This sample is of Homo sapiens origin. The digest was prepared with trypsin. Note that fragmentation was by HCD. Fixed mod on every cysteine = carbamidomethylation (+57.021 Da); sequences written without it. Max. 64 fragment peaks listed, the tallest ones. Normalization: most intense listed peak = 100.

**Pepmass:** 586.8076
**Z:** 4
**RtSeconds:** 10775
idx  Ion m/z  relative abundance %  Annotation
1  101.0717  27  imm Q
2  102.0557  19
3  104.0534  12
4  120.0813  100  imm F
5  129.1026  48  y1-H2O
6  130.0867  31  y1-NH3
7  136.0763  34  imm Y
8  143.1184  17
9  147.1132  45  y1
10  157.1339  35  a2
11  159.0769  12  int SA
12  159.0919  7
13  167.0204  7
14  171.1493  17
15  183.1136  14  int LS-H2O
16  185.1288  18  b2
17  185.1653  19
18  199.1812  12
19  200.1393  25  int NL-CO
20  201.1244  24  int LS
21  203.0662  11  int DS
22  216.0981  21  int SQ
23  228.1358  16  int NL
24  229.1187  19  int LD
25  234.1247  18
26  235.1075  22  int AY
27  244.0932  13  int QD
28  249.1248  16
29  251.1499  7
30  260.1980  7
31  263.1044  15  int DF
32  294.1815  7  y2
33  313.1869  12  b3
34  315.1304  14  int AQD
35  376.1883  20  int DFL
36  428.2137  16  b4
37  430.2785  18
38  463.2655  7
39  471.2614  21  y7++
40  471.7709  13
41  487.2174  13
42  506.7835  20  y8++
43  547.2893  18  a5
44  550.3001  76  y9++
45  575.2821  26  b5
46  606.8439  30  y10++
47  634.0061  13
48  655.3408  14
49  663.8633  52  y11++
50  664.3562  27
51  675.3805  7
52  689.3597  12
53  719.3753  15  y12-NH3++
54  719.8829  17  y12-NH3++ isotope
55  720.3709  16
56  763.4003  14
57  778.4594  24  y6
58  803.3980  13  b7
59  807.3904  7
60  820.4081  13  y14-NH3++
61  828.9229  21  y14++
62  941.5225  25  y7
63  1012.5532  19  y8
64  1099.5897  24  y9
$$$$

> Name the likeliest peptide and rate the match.
* LAQDFLDSQNLSAYNTRLFK [near certain]